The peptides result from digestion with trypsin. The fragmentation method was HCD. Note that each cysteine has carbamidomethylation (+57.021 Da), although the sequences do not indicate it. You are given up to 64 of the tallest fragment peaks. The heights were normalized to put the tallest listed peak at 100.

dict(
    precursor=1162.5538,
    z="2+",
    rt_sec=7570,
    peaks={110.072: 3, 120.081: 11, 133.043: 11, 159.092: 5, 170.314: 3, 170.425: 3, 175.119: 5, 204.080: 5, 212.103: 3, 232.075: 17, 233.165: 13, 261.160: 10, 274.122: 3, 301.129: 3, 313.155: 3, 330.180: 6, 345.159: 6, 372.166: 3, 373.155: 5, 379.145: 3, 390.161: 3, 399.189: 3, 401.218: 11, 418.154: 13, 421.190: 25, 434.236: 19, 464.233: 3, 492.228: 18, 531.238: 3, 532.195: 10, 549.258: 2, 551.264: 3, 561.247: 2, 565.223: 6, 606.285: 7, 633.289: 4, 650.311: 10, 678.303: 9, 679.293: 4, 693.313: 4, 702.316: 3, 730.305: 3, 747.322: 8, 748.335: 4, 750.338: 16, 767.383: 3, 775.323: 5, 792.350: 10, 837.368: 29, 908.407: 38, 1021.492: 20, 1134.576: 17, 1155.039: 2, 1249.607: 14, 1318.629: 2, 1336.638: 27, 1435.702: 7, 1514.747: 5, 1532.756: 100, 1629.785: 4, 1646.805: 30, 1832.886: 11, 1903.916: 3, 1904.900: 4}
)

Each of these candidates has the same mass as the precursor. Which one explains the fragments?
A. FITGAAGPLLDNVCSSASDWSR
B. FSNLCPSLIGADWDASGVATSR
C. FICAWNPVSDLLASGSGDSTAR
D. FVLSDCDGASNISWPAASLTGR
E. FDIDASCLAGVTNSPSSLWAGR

FICAWNPVSDLLASGSGDSTAR, listed as C. Count the b and y ions that match: 2 for A, 2 for B, 22 for C, 1 for D and 1 for E.

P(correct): 0.99
Annotated peaks: 120.08 (immonium F), 133.04 (immonium C(cam)), 159.09 (immonium W), 175.12 (y1), 204.08 (internal CA-CO), 212.10 (internal NP), 232.08 (internal CA), 233.17 (a2), 261.16 (b2), 274.12 (internal IC), 301.13 (internal WN), 330.18 (y3-NH3), 345.16 (internal ICA), 372.17 (internal AWN), 399.19 (internal PVSD), 418.15 (internal CAW), 421.19 (b3), 434.24 (y4), 464.23 (a4), 492.23 (b4), 531.24 (internal ICAW), 532.20 (internal CAWN), 549.26 (y5), 606.29 (y6), 650.31 (a5), 678.30 (b5), 693.31 (y7), 750.34 (y8), 775.32 (b6-NH3), 792.35 (b6), 837.37 (y9), 908.41 (y10), 1021.49 (y11), 1134.58 (y12), 1249.61 (y13), 1318.63 (y14-H2O), 1336.64 (y14), 1435.70 (y15), 1514.75 (y16-H2O), 1532.76 (y16), 1629.79 (y17-NH3), 1646.81 (y17), 1832.89 (y18), 1903.92 (y19)